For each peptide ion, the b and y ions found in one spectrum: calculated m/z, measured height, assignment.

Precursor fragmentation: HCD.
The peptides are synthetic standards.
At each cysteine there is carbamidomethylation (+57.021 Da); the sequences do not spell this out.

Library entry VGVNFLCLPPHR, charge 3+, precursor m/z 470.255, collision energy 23
506.283 ... 1000 y4
655.345 ... 560 y11^2
253.645 ... 370 y4^2
577.300 ... 270 y9^2
779.398 ... 180 y6
790.392 ... 180 b7
409.231 ... 170 y3
619.367 ... 150 y5
520.279 ... 110 y8^2
446.745 ... 100 y7^2
626.835 ... 100 y10^2
157.097 ... 90 b2
175.119 ... 60 y1
256.166 ... 60 b3
370.208 ... 60 b4
892.482 ... 60 y7
390.203 ... 50 y6^2
517.277 ... 50 b5
630.361 ... 50 b6
903.476 ... 50 b8

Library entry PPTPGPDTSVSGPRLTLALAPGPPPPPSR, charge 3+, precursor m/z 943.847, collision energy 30
1267.690 ... 1000 y26^2
901.489 ... 500 y9
296.160 ... 452 b3
929.507 ... 357 b19^2
1084.613 ... 298 y22^2
1318.214 ... 202 y27^2
965.026 ... 179 b20^2
451.248 ... 167 y9^2
1219.164 ... 167 y25^2
374.211 ... 155 y7^2
1190.653 ... 155 y24^2
1366.740 ... 155 y28^2
195.113 ... 131 b2
972.526 ... 119 y10
662.314 ... 107 b7
1042.063 ... 107 b22^2
1085.610 ... 107 y11
650.362 ... 95 y6
747.415 ... 83 y7
804.436 ... 83 y8
941.039 ... 71 y19^2
1034.089 ... 71 y21^2
897.523 ... 60 y18^2
486.767 ... 48 y10^2
553.309 ... 48 y5
175.119 ... 36 y1
872.965 ... 36 b18^2
990.573 ... 36 y20^2
1156.647 ... 24 y12
450.235 ... 12 b5
673.839 ... 12 b14^2
730.381 ... 12 b15^2
763.362 ... 12 b8
869.012 ... 12 y17^2
949.463 ... 12 b10
1090.589 ... 12 b23^2
1269.731 ... 12 y13
1370.779 ... 12 y14

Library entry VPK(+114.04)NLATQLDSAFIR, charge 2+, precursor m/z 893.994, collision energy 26
844.460 ... 1000 y14^2
1121.595 ... 250 y10
1050.558 ... 220 y9
439.266 ... 180 b3
795.934 ... 170 y13^2
1348.722 ... 160 y12
666.393 ... 140 b5
593.341 ... 130 y5
737.430 ... 120 b6
1234.679 ... 120 y11
821.452 ... 90 y7
949.510 ... 90 y8
708.367 ... 80 y6
1194.648 ... 80 b10
553.309 ... 70 b4
175.119 ... 60 y1
838.478 ... 60 b7
1590.860 ... 60 y13
966.537 ... 50 b8
435.271 ... 40 y3
1079.621 ... 40 b9
288.203 ... 30 y2
197.128 ... 20 b2
506.309 ... 20 y4
1352.717 ... 20 b12
1612.869 ... 20 b14

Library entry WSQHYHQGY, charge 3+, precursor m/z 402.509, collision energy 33
182.081 ... 1000 y1
420.183 ... 510 b6^2
239.103 ... 290 y2
504.220 ... 270 y4
402.177 ... 120 b3
402.675 ... 110 y6^2
804.342 ... 110 y6
367.161 ... 90 y3
667.283 ... 80 y5
510.220 ... 70 y8^2
274.119 ... 20 b2

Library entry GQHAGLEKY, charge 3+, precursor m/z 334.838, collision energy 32
310.176 ... 1000 y2
182.081 ... 784 y1
323.146 ... 490 b3
439.219 ... 373 y3
451.205 ... 314 b5
394.183 ... 235 b4
609.324 ... 98 y5
680.361 ... 98 y6
552.303 ... 78 y4
162.077 ... 59 b3^2
186.087 ... 59 b2
409.214 ... 59 y7^2
473.243 ... 59 y8^2
564.289 ... 59 b6